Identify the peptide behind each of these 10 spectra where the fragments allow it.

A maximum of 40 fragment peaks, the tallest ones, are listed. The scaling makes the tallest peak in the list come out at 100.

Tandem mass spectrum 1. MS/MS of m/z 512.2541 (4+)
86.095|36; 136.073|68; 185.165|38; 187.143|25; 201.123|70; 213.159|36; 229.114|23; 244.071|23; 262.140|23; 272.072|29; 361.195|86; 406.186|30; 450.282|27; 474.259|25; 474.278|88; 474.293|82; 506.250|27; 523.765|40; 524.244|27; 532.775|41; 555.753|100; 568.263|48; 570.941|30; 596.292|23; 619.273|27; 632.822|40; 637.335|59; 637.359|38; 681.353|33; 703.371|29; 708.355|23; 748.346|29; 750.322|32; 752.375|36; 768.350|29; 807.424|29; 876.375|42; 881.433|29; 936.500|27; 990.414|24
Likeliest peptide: RLC(cam)HEDVEALAAIYEEK
Match confidence: 90%
Precursor error: -0.7 ppm
Bonds covered: 5 of 16
Explained peaks: 86.095 (Imm-L/I), 136.073 (Imm-Y), 406.186 (b6²⁺), 555.753 (b9²⁺), 568.263 (y4), 681.353 (y5), 752.375 (y6), 936.500 (y8)

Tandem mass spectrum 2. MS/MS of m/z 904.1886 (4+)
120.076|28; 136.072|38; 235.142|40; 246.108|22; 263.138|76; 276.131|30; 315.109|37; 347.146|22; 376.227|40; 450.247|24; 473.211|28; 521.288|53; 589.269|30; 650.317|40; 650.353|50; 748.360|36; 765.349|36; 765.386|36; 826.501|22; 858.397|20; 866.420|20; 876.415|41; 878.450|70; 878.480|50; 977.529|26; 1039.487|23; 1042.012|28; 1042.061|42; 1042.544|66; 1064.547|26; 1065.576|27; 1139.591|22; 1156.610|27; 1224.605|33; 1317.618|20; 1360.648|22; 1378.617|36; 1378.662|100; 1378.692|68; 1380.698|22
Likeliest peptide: YVLYPNNFQFQYDVSSAAQPGC(cam)SVLDEAFQR
Match confidence: 90%
Precursor error: +17.5 ppm
Bonds covered: 10 of 30
Explained peaks: 235.142 (a2), 246.108 (int SSA), 263.138 (b2), 376.227 (b3), 450.247 (y3), 521.288 (y4), 650.317 (y5), 765.349 (y6), 878.450 (y7), 977.529 (y8), 1064.547 (y9), 1360.648 (y12-H2O), 1378.662 (y12)

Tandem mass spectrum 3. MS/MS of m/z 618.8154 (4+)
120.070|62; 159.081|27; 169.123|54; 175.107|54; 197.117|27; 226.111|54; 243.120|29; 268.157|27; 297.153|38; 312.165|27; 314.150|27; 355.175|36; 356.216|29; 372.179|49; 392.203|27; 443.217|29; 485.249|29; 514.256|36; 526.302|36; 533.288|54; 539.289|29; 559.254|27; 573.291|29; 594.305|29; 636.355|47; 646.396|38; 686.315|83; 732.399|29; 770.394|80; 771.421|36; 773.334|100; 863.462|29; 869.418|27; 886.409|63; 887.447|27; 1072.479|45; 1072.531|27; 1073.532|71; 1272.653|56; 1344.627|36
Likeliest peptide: VFLEELMAPVASIWLSQDMHR
Match confidence: 90%
Precursor error: -0.7 ppm
Bonds covered: 6 of 20
Explained peaks: 372.179 (int LEE), 443.217 (y3), 686.315 (y5), 770.394 (y13²⁺), 773.334 (y6), 886.409 (y7), 1072.479 (y8)

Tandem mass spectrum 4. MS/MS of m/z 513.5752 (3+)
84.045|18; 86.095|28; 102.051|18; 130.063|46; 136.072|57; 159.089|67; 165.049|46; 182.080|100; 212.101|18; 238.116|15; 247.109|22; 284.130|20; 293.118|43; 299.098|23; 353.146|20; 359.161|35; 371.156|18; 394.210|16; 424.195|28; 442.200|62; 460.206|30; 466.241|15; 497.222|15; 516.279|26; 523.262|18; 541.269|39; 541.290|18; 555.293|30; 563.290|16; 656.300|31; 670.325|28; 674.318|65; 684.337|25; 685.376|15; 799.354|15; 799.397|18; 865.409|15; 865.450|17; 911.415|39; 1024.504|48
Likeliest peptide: ASAETVDPASLWEY
Match confidence: 90%
Precursor error: +6.6 ppm
Bonds covered: 4 of 13
Explained peaks: 84.045 (Imm-E-H2O), 86.095 (Imm-L/I), 159.089 (Imm-W), 182.080 (y1), 212.101 (b3-H2O), 293.118 (y2-H2O), 359.161 (b4), 371.156 (int DPAS), 442.200 (b5-H2O), 460.206 (b5), 541.269 (b6-H2O), 555.293 (int PASLW), 656.300 (b7-H2O), 684.337 (int PASLWE), 865.409 (y7), 911.415 (b10-H2O), 1024.504 (b11-H2O)

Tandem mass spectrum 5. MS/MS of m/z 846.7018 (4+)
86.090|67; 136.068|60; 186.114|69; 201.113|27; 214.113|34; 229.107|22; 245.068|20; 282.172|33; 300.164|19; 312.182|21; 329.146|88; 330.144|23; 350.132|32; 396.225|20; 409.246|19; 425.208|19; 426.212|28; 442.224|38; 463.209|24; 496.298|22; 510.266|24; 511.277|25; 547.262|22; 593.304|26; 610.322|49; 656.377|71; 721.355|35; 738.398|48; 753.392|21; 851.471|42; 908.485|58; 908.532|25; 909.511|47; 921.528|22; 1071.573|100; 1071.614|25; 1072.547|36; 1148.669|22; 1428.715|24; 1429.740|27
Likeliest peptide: NVDLLTPLATQLTYEGLIDEIYGIQNSYVK
Match confidence: 60%
Explained peaks: 329.146 (b3), 330.144 (int QNS), 409.246 (y3), 425.208 (b4-NH3), 610.322 (y5), 721.355 (y6-NH3), 851.471 (y7), 908.485 (y8), 1428.715 (y12)

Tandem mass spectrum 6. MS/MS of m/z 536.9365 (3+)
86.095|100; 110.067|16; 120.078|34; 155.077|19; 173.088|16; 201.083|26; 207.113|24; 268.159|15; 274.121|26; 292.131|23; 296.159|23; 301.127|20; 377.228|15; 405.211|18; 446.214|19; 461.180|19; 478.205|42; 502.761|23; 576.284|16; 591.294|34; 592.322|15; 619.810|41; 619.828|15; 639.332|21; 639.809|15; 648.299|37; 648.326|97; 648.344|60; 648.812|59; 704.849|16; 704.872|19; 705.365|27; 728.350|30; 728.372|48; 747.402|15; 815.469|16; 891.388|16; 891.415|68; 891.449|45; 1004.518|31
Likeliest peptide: EALGSFIYHLC(cam)NGK
Match confidence: 99%
Precursor error: +6.9 ppm
Bonds covered: 9 of 13
Explained peaks: 86.095 (Imm-L/I), 120.078 (Imm-F), 201.083 (b2), 274.121 (int LC(cam)), 292.131 (int GSF), 296.159 (b3-H2O), 405.211 (int LGSF), 446.214 (y7²⁺), 461.180 (y4-NH3), 478.205 (y4), 502.761 (y8²⁺), 576.284 (y9²⁺), 591.294 (y5), 619.810 (y10²⁺), 639.809 (y11-NH3²⁺), 648.326 (y11²⁺), 704.849 (y12²⁺), 728.350 (y6), 891.415 (y7), 1004.518 (y8)

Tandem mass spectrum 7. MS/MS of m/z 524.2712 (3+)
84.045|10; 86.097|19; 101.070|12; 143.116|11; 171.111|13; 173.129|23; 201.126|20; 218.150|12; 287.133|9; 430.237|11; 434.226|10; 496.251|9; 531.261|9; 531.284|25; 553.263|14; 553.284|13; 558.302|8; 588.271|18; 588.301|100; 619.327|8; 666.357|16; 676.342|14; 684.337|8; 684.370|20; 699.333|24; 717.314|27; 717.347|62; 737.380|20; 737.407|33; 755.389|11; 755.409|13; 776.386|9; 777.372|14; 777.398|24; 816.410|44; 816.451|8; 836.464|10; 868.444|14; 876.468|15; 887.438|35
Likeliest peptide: GAGTGGLGLAVEGPSEAK
Match confidence: 90%
Precursor error: -5.1 ppm
Bonds covered: 8 of 17
Explained peaks: 84.045 (Imm-E-H2O), 86.097 (Imm-L/I), 101.070 (a2), 201.126 (y2-NH3), 218.150 (y2), 287.133 (b4), 434.226 (y4), 496.251 (b7-H2O), 531.284 (y5), 553.263 (b8-H2O), 588.301 (y6), 666.357 (b9-H2O), 684.370 (b9), 699.333 (y7-H2O), 717.347 (y7), 737.407 (b10-H2O), 755.409 (b10), 816.410 (y8), 836.464 (b11-H2O), 887.438 (y9)

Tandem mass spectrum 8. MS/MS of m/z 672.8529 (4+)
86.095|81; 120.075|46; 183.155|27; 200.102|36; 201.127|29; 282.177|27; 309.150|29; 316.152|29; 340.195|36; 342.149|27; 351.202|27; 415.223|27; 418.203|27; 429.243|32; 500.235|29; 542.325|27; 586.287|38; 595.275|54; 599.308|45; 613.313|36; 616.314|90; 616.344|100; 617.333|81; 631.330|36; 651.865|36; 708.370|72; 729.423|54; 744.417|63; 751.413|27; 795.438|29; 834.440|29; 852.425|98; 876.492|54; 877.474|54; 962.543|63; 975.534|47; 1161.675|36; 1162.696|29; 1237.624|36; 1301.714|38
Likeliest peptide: TTSDLLLVMSNLYSLNAGSLTMSEK
Match confidence: 90%
Precursor error: +15.9 ppm
Bonds covered: 6 of 24
Explained peaks: 86.095 (Imm-L/I), 316.152 (int SDL), 418.203 (y8-NH3²⁺), 500.235 (b5-H2O), 595.275 (y5), 613.313 (b6-H2O), 631.330 (b6), 708.370 (y6), 744.417 (b7), 852.425 (y8), 1237.624 (y12)

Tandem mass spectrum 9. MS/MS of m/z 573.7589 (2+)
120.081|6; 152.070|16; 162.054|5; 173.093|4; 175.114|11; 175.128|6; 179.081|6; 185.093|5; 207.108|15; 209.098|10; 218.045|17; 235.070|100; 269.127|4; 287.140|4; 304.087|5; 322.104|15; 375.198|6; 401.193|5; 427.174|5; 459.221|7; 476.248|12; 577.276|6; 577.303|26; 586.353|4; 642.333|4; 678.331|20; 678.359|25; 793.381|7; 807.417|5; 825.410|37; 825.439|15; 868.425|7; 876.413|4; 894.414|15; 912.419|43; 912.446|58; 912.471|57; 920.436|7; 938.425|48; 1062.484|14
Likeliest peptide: SM(ox)SDLAESYK
Match confidence: 60%
Explained peaks: 235.070 (b2), 322.104 (b3), 825.410 (y7), 894.414 (y8-H2O), 912.419 (y8)

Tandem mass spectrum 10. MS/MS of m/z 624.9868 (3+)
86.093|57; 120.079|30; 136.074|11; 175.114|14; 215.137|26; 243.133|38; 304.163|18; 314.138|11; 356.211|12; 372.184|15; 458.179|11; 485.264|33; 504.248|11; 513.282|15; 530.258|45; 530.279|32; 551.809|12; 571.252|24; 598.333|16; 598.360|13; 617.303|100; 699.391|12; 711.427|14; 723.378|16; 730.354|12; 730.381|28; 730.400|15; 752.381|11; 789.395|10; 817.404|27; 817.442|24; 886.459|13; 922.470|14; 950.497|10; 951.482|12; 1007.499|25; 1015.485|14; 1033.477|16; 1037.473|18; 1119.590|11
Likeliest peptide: LEELILEDTSLSPEER
Match confidence: 99%
Precursor error: +1.2 ppm
Bonds covered: 9 of 15
Explained peaks: 215.137 (a2), 243.133 (b2), 304.163 (y2), 485.264 (b4), 530.258 (y4), 598.333 (b5), 711.427 (b6), 730.381 (y6), 817.404 (y7), 1015.485 (y9-H2O), 1033.477 (y9)

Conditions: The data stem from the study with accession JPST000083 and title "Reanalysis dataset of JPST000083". Sample organism: Homo sapiens. The protease used was trypsin. Data acquired on TripleTOF 5600.